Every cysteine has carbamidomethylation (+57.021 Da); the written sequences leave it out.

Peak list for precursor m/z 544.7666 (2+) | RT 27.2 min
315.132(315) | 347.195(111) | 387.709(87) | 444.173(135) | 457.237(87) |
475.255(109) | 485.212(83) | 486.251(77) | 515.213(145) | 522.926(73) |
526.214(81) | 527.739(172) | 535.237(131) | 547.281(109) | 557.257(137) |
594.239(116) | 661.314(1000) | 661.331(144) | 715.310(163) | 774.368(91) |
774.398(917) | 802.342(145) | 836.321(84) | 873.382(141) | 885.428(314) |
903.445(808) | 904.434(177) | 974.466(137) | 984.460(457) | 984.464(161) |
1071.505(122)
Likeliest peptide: NAELDAQEAK
Match probability: 99%
Modifications: none
Chemical formula: C44H73N13O19
Error: +3.7 ppm
Explained intensity: 60%
Backbone bonds with an ion: 6 of 9
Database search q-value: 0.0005
Order not fixed by the main ion series: D5-A6, E8-K10
Peaks accounted for: 315.132 b3 | 347.195 y3 | 387.709 y7++ | 444.173 internal DAQE | 457.237 y4-H2O | 475.255 y4 | 526.214 b5-NH3 | 661.314 y6 | 774.398 y7 | 885.428 y8-H2O | 903.445 y8 | 974.466 y9

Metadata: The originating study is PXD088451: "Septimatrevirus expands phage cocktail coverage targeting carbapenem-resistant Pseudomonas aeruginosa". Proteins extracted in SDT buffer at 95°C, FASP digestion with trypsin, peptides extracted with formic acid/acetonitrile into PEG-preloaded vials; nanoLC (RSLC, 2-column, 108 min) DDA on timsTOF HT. The protease here was trypsin. Mass spectrometer: timsTOF HT.